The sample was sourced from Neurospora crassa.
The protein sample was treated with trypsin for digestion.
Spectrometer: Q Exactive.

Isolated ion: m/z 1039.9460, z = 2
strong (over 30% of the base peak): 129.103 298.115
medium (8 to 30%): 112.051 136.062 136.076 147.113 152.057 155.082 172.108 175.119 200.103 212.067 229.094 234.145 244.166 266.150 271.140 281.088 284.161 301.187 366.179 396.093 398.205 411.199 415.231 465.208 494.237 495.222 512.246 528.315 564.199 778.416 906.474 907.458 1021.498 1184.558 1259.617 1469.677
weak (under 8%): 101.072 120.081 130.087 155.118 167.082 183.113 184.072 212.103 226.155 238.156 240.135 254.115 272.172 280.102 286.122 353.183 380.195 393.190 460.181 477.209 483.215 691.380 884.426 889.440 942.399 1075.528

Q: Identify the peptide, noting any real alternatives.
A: {"NNS(+79.97)ITPGMYDGASYLNGPK": "fairly confident", "NNSIT(+79.97)PGMYDGASYLNGPK": "doubtful"}
The doubt is over which residue is modified.

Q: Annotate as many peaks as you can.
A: 129.10 -> y1-H2O; 130.09 -> y1-NH3; 136.08 -> immonium Y; 147.11 -> y1; 155.08 -> int(PG); 212.07 -> b2-NH3; 226.16 -> y2-H2O; 229.09 -> b2; 244.17 -> y2; 281.09 -> int(S(+79.97)I); 284.16 -> y3-NH3; 286.12 -> int(PGM); 298.12 -> b3-H3PO4; 301.19 -> y3; 396.09 -> b3; 398.21 -> y4-NH3; 411.20 -> b4-H3PO4; 415.23 -> y4; 512.25 -> b5-H3PO4; 528.32 -> y5; 691.38 -> y6; 778.42 -> y7; 889.44 -> y9-NH3; 906.47 -> y9; 1021.50 -> y10; 1184.56 -> y11; 1469.68 -> y14

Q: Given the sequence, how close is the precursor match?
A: From the calculated m/z, 1039.9481, an error of -2.0 ppm follows.

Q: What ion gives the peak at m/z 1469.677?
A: The peak at m/z 1469.677 comes from y14, that is, the last 14 residues (PGMYDGASYLNGPK), charge 1+.